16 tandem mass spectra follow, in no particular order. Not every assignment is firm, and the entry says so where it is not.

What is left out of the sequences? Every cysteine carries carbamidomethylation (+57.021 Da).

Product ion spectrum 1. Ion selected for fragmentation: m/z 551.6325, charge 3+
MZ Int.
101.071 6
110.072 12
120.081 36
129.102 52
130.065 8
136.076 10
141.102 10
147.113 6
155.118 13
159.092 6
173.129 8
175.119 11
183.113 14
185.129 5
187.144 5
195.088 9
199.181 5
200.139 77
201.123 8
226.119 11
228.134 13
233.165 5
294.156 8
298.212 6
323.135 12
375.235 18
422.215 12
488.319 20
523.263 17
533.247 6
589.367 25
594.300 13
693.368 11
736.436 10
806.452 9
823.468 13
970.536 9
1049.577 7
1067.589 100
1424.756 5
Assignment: NIDNKPFSFTISLR as its M+1 isotope [confident]
Modifications: none
Annotation: y9+ at 1067.59 | a2+ at 200.14 | immonium F at 120.08 | y5+ at 589.37 | y4+ at 488.32 | y3+ at 375.24 | b9-H2O++ at 523.26 | internal IS-H2O at 183.11 | y7+ at 823.47 | b2+ at 228.13 | y1+ at 175.12 | y6+ at 736.44 | y8+ at 970.54 | internal IS at 201.12 | internal IS-CO at 173.13 | y9-H2O+ at 1049.58 | y12+ at 1424.76

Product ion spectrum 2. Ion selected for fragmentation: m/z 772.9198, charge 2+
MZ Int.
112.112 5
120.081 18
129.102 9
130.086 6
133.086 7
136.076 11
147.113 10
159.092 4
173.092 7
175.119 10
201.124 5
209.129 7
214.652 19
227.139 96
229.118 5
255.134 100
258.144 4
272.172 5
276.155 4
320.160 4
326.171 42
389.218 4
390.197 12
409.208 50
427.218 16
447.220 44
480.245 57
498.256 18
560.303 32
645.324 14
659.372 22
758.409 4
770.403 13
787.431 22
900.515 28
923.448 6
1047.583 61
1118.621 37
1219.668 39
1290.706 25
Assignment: [Delta:H(2)C(2)]-DLATAFIQVLGNEK [probable]
Modifications: an acetaldehyde adduct on the N-terminus | Precursor mass error: +0.3 ppm
Annotation: b2+ at 255.13 | a2+ at 227.14 | y9+ at 1047.58 | b5-H2O+ at 480.25 | b4-H2O+ at 409.21 | y4+ at 447.22 | b3+ at 326.17 | y11+ at 1219.67 | y10+ at 1118.62 | y5+ at 560.30 | y8+ at 900.52 | y12+ at 1290.71 | y7+ at 787.43 | y6+ at 659.37 | b5+ at 498.26 | immonium F at 120.08 | b4+ at 427.22 | b6+ at 645.32 | y7-NH3+ at 770.40 | y3+ at 390.20 | y1+ at 147.11 | y1-H2O+ at 129.10 | internal AT at 173.09 | y1-NH3+ at 130.09 | internal TAF at 320.16 | y2-H2O+ at 258.14 | y2+ at 276.16 | b7+ at 758.41 | internal FIQ at 389.22

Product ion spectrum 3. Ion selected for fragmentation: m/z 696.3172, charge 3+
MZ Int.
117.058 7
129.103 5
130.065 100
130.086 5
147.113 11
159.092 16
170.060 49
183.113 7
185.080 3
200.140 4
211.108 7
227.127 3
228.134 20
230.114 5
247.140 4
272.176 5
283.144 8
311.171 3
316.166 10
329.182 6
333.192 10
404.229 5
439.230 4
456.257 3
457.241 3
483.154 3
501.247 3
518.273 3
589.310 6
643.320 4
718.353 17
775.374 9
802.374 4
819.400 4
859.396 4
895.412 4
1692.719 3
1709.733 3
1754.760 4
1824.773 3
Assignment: unknown

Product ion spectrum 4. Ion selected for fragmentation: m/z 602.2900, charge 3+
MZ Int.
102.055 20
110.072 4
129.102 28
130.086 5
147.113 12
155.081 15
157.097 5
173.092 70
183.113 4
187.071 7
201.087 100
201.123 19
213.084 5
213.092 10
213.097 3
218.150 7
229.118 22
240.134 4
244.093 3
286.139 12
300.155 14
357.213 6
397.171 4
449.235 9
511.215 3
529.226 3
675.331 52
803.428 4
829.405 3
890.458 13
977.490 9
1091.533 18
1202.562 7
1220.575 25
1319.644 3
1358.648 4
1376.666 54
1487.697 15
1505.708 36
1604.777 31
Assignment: AEVEGVENSSKPESGSAK [likely]
Annotation: b2+ at 201.09 | a2+ at 173.09 | y14+ at 1376.67 | y7+ at 675.33 | y15+ at 1505.71 | y16+ at 1604.78 | y1-H2O+ at 129.10 | y12+ at 1220.58 | internal EV at 229.12 | immonium E at 102.06 | y2-NH3+ at 201.12 | y11+ at 1091.53 | y15-H2O+ at 1487.70 | b3+ at 300.16 | y9+ at 890.46 | internal VEG at 286.14 | y1+ at 147.11 | y5+ at 449.24 | y10+ at 977.49 | y12-H2O+ at 1202.56 | internal EG at 187.07 | y2+ at 218.15 | y1-NH3+ at 130.09 | internal GV at 157.10 | y8+ at 803.43 | y14-H2O+ at 1358.65 | internal EN at 244.09 | y13+ at 1319.64 | internal PESGSA at 529.23

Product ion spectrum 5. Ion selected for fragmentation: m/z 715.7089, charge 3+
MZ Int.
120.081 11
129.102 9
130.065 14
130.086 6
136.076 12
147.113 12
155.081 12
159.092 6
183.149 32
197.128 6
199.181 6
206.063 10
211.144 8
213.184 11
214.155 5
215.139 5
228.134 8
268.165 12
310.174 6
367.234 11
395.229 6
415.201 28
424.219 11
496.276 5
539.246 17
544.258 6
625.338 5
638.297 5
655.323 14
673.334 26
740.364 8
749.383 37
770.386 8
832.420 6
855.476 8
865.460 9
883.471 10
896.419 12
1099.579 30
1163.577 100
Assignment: QIGITCPIVPGIM[Oxidation]PIN[Deamidated]NYK [probable]; alternatively QIGITCPIVPGIM[Oxidation]PINN[Deamidated]YK [unlikely]
The fragments leave the site open.
Modifications: oxidation on M13 and deamidation on N16 | Precursor mass error: +1.8 ppm
Annotation for the leading candidate: y10+ at 1163.58 | y6+ at 749.38 | internal PI-CO at 183.15 | y10-CH4SO+ at 1099.58 | internal PGIM[Oxidation] at 415.20 | b6+ at 673.33 | y4+ at 539.25 | b6-H2O+ at 655.32 | internal PG at 155.08 | internal PGI at 268.17 | y7+ at 896.42 | immonium Y at 136.08 | y1+ at 147.11 | internal IVPG at 367.23 | y3+ at 424.22 | b8+ at 883.47 | y1-H2O+ at 129.10 | b8-H2O+ at 865.46 | internal PI at 211.14 | a8+ at 855.48 | b7+ at 770.39 | y7-CH4SO+ at 832.42 | y2+ at 310.17 | b4-NH3+ at 395.23 | internal VP at 197.13 | y1-NH3+ at 130.09 | internal PGIM[Oxidation]PI at 625.34 | a2+ at 214.16 | b5-NH3+ at 496.28 | internal IT at 215.14

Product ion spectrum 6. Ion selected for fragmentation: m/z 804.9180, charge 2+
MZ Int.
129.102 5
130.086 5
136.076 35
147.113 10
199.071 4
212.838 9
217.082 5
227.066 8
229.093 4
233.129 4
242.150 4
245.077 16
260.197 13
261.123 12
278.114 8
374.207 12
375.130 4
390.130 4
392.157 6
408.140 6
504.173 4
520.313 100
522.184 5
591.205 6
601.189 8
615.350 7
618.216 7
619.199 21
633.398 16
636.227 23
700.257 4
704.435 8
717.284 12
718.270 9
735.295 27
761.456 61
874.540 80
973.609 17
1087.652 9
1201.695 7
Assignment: [Acetyl]-SDYNNVIGALPYLK [likely]
Annotation: y4+ at 520.31 | y8+ at 874.54 | y7+ at 761.46 | immonium Y at 136.08 | b6+ at 735.30 | b5+ at 636.23 | b5-NH3+ at 619.20 | y9+ at 973.61 | y5+ at 633.40 | b2+ at 245.08 | y2+ at 260.20 | b6-H2O+ at 717.28 | internal LPY at 374.21 | internal PY at 261.12 | y1+ at 147.11 | y10+ at 1087.65 | b6-NH3+ at 718.27 | internal YN at 278.11 | b2-H2O+ at 227.07 | y6+ at 704.44 | b5-H2O+ at 618.22 | y11+ at 1201.70 | b3+ at 408.14 | internal YNN at 392.16 | y1-H2O+ at 129.10 | b4+ at 522.18 | y1-NH3+ at 130.09 | a2+ at 217.08 | internal NN at 229.09 | internal PY-CO at 233.13 | b3-H2O+ at 390.13 | b4-H2O+ at 504.17 | internal IGA at 242.15

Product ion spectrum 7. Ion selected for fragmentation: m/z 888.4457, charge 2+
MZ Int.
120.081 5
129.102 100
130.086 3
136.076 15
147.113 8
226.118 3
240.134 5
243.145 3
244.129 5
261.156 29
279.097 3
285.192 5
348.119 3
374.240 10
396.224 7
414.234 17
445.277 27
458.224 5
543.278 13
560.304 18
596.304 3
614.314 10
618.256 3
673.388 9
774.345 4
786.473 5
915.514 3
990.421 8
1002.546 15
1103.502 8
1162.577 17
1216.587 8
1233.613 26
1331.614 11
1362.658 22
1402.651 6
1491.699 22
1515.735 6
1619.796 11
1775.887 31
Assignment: GVKEEACSEIIDALNK [likely]
Annotation: a2+ at 129.10 | prec+ at 1775.89 | y2+ at 261.16 | y4+ at 445.28 | y11+ at 1233.61 | y12+ at 1362.66 | y13+ at 1491.70 | y5+ at 560.30 | y10+ at 1162.58 | b4+ at 414.23 | y9+ at 1002.55 | b5+ at 543.28 | y14+ at 1619.80 | b12+ at 1331.61 | y3+ at 374.24 | b6+ at 614.31 | y6+ at 673.39 | y1+ at 147.11 | b9+ at 990.42 | b11+ at 1216.59 | b10+ at 1103.50 | b4-H2O+ at 396.22 | b13+ at 1402.65 | b14+ at 1515.74 | y2-NH3+ at 244.13 | b3+ at 285.19 | y7+ at 786.47 | internal KEEA at 458.22 | b7+ at 774.35 | y8+ at 915.51 | y1-NH3+ at 130.09 | y2-H2O+ at 243.15 | b6-H2O+ at 596.30

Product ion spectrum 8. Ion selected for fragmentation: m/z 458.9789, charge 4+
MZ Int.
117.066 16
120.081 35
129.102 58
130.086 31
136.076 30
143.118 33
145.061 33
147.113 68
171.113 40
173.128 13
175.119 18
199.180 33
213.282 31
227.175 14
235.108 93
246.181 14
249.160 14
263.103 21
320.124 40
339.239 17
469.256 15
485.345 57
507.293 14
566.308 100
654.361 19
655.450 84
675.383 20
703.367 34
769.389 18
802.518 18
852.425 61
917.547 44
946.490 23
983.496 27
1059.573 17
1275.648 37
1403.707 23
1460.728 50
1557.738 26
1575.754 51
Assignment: LGSN[Deamidated]GGASEIKDHPFFR [probable]
Modifications: deamidation on N4 | Precursor mass error: +0.6 ppm
Annotation: y4+ at 566.31 | y14+ at 1575.75 | y13+ at 1460.73 | b2+ at 171.11 | y10+ at 1275.65 | immonium F at 120.08 | y5+ at 703.37 | a2+ at 143.12 | y14-H2O+ at 1557.74 | y12+ at 1403.71 | y7+ at 946.49 | y1+ at 175.12 | y8+ at 1059.57 | y3+ at 469.26

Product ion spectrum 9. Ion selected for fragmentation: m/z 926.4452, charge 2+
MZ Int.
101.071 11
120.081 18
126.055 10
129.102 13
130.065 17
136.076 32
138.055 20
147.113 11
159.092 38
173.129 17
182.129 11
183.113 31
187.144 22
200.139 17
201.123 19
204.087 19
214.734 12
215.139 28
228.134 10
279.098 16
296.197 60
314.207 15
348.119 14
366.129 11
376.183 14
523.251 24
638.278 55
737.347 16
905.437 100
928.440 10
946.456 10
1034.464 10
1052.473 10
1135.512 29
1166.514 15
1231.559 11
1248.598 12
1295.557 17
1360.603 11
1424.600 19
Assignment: VTLLEENM[Oxidation]PAVDFNDK as its M+1 isotope [confident]
Modifications: oxidation on M8 | From protein: Titin isoform X9 (LOC107830500, A0A1S4DJI6)
Annotation: y8+ at 905.44 | b3-H2O+ at 296.20 | y5+ at 638.28 | b2-H2O+ at 183.11 | internal TL at 215.14 | y4+ at 523.25 | internal TL-CO at 187.14 | b2+ at 201.12 | y12+ at 1424.60 | immonium F at 120.08 | a2+ at 173.13 | y11+ at 1295.56 | y6+ at 737.35 | b3+ at 314.21 | y10+ at 1166.51 | y3+ at 376.18 | y1-H2O+ at 129.10 | y1+ at 147.11 | y11-CH4SO+ at 1231.56 | y12-CH4SO+ at 1360.60 | y9-H2O+ at 1034.46 | b8+ at 946.46 | b8-H2O+ at 928.44 | y9+ at 1052.47

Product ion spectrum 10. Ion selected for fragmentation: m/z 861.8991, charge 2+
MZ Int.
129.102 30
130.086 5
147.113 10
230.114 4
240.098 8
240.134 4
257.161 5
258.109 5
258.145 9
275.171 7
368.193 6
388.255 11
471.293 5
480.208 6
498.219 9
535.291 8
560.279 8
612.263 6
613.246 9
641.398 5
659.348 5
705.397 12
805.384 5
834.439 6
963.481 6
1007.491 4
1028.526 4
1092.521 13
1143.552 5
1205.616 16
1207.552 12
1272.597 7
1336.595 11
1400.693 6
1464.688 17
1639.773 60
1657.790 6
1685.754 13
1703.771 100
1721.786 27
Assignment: QEKEDEEEGLM[Oxidation]LQK as its M+1 isotope [confident]
Modifications: oxidation on M11 | From protein: E3 ubiquitin-protein ligase CSU1 (LOC107823767, A0A1S4CXU2)
Annotation: y1-H2O+ at 129.10 | prec+ at 1721.79 | y12+ at 1464.69 | y9+ at 1092.52 | y10+ at 1207.55 | y6+ at 705.40 | y11+ at 1336.60 | y3+ at 388.26 | y1+ at 147.11 | y2-NH3+ at 258.15 | b5-NH3+ at 613.25 | b4-NH3+ at 498.22 | b2-H2O+ at 240.10 | y4+ at 535.29 | y2+ at 275.17 | y11-CH4SO+ at 1272.60 | y12-CH4SO+ at 1400.69 | b5-H2O+ at 612.26 | y8+ at 963.48 | b3-H2O+ at 368.19 | y7+ at 834.44 | y4-CH4SO+ at 471.29 | b2+ at 258.11 | y1-NH3+ at 130.09 | y2-H2O+ at 257.16 | y10-CH4SO+ at 1143.55 | y6-CH4SO+ at 641.40 | y9-CH4SO+ at 1028.53 | a2+ at 230.11

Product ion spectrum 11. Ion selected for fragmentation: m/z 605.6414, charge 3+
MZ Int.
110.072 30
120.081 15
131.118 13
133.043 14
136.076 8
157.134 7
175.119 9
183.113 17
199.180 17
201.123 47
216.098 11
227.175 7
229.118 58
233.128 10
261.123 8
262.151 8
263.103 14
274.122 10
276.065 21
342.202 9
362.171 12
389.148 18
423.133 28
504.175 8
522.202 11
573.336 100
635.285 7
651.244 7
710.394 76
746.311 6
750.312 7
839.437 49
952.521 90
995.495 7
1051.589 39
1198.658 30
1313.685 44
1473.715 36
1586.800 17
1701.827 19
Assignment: no peptide assigned

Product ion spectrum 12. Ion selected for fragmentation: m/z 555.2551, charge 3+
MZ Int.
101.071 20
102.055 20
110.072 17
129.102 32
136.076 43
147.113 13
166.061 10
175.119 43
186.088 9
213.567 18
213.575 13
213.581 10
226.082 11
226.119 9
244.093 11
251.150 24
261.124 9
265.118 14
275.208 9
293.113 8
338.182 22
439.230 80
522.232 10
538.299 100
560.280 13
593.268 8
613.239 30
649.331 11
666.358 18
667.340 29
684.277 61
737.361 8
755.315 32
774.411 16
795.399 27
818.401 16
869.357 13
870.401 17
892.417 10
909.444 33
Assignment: IHSDCAANQ[Deamidated]QVTYR [likely]; alternatively IHSDCAANQQ[Deamidated]VTYR [unlikely]
The fragments leave the site open.
From protein: Desmoglein-1 (DSG1, Q02413)
Annotation for the leading candidate: y4+ at 538.30 | y3+ at 439.23 | b6+ at 684.28 | immonium Y at 136.08 | y1+ at 175.12 | y7+ at 909.44 | b7+ at 755.32 | b5+ at 613.24 | y6+ at 795.40 | b2+ at 251.15 | b3+ at 338.18 | immonium Q at 101.07 | y5+ at 666.36 | immonium H at 110.07 | internal TY at 265.12 | b8+ at 869.36 | y5-NH3+ at 649.33 | internal NQ[Deamidated] at 244.09 | y7-NH3+ at 892.42 | internal AN at 186.09

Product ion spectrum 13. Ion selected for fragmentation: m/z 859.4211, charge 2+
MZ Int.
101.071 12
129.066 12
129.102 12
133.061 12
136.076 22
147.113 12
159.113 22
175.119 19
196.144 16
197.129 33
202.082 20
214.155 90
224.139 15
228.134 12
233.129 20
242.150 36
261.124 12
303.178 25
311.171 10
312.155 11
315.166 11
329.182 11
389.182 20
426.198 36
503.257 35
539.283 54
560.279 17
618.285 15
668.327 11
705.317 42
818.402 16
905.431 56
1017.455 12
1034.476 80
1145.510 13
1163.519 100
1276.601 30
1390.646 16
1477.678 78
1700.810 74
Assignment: QISNLQQ[Deamidated]SISDAEQR [possible]
Annotation: a2+ at 214.16 | y9+ at 1034.48 | y8+ at 905.43 | b5-NH3+ at 539.28 | y6+ at 705.32 | b2+ at 242.15 | b4-NH3+ at 426.20 | y4+ at 503.26 | y2+ at 303.18 | internal SN at 202.08 | y1+ at 175.12 | y7+ at 818.40 | b2-H2O+ at 224.14 | y5+ at 618.29 | y10-NH3+ at 1145.51 | a1+ at 101.07 | internal NL at 228.13 | y9-NH3+ at 1017.46 | internal ISN at 315.17 | b3-NH3+ at 312.16 | b3+ at 329.18 | b3-H2O+ at 311.17

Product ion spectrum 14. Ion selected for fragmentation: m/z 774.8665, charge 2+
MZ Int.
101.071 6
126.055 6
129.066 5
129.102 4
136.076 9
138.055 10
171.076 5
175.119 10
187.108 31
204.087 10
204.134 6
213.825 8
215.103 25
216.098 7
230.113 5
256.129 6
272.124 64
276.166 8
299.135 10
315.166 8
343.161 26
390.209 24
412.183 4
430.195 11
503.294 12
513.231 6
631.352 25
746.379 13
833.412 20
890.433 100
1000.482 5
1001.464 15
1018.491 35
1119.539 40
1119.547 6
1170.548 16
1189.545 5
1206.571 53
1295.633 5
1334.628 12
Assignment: unidentified

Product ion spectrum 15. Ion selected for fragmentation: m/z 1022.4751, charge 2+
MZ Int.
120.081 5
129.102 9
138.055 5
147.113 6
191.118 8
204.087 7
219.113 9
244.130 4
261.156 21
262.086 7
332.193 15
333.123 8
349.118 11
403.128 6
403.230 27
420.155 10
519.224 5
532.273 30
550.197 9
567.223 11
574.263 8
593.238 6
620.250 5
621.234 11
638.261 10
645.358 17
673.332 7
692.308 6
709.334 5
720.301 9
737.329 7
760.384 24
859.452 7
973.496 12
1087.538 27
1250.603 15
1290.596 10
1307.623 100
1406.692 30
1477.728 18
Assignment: unassigned

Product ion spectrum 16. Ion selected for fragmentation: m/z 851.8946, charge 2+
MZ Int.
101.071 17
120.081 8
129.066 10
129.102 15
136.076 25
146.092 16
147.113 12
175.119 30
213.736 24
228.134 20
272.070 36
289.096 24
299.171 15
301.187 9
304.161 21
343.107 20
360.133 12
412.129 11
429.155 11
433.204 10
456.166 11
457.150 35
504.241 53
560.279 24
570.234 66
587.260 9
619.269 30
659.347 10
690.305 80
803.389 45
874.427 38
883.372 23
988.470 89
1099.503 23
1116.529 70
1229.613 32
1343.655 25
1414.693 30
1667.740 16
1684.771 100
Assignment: QCANLQNAIADAEQ[Deamidated]R [confident]
Modifications: deamidation on Q14 | Precursor mass error: +0.4 ppm | From protein: Keratin, type II cytoskeletal 5 (KRT5, P13647)
Annotation: y9+ at 988.47 | y6+ at 690.31 | y10+ at 1116.53 | b5-NH3+ at 570.23 | y4+ at 504.24 | y7+ at 803.39 | y8+ at 874.43 | b2-NH3+ at 272.07 | b4-NH3+ at 457.15 | y11+ at 1229.61 | y13+ at 1414.69 | y5+ at 619.27 | y1+ at 175.12 | y12+ at 1343.66 | b2+ at 289.10 | b8-NH3+ at 883.37 | y10-NH3+ at 1099.50 | y2+ at 304.16 | internal NL at 228.13 | b3-NH3+ at 343.11 | a1+ at 101.07 | internal ANL at 299.17 | b3+ at 360.13 | b4-H2O+ at 456.17 | y3+ at 433.20 | b5+ at 587.26

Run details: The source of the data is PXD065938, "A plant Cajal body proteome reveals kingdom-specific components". Sample source (organism): Nicotiana benthamiana. Proteolysis: trypsin. Fragments with a clear isotope pattern were recalculated as singly charged ions.